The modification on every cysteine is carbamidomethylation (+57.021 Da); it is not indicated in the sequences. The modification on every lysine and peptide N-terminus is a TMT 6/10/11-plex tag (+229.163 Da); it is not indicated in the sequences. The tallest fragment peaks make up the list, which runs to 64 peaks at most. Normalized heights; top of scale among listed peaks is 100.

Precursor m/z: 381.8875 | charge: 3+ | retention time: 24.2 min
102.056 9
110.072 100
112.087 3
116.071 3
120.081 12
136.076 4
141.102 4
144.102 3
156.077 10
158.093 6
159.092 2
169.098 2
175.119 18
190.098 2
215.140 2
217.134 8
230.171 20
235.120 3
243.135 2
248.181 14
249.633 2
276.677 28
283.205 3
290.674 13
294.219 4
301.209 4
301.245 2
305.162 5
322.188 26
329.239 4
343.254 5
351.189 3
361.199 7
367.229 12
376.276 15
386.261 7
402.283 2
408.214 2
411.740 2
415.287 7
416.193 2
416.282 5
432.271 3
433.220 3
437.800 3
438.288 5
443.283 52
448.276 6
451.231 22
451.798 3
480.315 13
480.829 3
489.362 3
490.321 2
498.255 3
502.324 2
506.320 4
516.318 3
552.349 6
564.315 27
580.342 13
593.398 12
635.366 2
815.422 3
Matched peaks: immonium H at 110.072; b3 at 443.283; y4 at 564.315; y2 at 322.188; y3 at 451.231; whole tag at 230.171; y1 at 175.119; b4²⁺ at 290.674; b4 at 580.342; immonium F at 120.081; immonium E at 102.056; b2 at 386.261; a3 at 415.287; y1-NH3 at 158.093; a4 at 552.349; y2-NH3 at 305.162; b1 at 329.239; y7 at 815.422; y3-H2O at 433.220; immonium R-NH3 at 112.087; y5²⁺ at 351.189; int(LE) at 243.135; y7²⁺ at 408.214; b6²⁺ at 411.740; int(LE-CO) at 215.140; a1 at 301.245
Possible identities:
1) VGGHLEFR: 0.99
Precursor error: +0.6 ppm
Residues the ladder does not order: none

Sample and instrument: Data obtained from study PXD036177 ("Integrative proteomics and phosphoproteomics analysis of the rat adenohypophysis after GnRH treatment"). The sample under study is from Rattus norvegicus. Sample details: material: adenohypophysis; multiplexed conditions: negative control and GnRH (gonadorelin) treated. Digested with trypsin. Mass spectrometer Q Exactive HF, fragmentation HCD.